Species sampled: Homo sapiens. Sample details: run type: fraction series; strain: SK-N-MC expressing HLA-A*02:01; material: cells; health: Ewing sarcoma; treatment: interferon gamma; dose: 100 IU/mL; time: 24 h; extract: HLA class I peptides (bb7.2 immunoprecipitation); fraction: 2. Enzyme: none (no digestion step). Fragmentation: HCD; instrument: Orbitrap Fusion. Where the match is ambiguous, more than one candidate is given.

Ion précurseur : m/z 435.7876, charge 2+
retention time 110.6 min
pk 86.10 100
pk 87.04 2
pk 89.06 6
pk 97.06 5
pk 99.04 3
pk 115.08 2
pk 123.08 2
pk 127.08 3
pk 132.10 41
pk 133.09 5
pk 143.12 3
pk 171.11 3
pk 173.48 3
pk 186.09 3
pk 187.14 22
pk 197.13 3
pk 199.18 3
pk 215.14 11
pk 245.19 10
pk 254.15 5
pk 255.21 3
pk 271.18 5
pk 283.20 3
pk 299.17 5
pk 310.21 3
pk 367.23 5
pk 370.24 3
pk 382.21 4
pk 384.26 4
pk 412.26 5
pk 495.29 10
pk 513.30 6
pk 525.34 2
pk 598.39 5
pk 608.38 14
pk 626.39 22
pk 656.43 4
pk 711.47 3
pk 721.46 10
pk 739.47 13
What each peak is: 132.10: y1+ | 245.19: y2+ | 656.43: y7+ | 215.14: b2+ | 513.30: b6+ | 626.39: b7+ | 739.47: b8+ | 197.13: b2-H2O+ | 310.21: b3-H2O+ | 367.23: b4-H2O+ | 495.29: b6-H2O+ | 608.38: b7-H2O+ | 721.46: b8-H2O+ | 187.14: a2+ | 598.39: a7+ | 711.47: a8+ | 143.12: internal LG-CO | 171.11: internal LG | 186.09: internal GAG | 299.17: internal LGAG | 86.10: immonium L/I
Match: TLLGAGLLL
ID confidence: 0.70
Other contenders: TIIQGILI - 0.25
Another sequence also explains some of the peaks.